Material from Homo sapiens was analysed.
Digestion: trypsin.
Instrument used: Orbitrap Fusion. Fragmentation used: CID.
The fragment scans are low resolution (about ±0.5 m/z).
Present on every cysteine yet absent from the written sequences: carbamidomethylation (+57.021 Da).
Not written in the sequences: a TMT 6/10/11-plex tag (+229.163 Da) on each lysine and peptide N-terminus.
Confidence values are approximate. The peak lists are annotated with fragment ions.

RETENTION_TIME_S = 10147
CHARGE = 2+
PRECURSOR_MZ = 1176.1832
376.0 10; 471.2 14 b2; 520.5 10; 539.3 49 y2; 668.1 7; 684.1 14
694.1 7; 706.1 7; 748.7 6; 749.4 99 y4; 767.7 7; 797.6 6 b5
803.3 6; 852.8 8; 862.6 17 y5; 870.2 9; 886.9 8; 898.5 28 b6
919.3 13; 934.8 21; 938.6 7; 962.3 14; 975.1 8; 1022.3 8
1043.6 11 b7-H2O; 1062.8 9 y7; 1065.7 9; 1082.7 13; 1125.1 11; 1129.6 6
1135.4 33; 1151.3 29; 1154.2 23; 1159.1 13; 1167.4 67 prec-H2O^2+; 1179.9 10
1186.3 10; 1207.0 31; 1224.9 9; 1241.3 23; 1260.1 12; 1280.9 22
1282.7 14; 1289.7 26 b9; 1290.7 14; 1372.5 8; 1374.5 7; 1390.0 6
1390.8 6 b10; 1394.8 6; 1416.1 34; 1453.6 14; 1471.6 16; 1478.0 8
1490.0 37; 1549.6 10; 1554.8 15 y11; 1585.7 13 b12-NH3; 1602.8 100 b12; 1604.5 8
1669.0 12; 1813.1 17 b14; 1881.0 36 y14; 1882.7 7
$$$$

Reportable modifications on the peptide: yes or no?
None.

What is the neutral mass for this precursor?
Result 2350.352 Da; calc: (m/z − 1.00728) × 2.

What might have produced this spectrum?
LQPQTTYDITVLPIYK
ID confidence: high

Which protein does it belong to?
Collagen alpha-1(XII) chain (COL12A1, Q99715), residues 1055 to 1070.

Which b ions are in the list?
b2, b5, b6, b9, b10, b12 and b14.

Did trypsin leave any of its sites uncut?
No, none.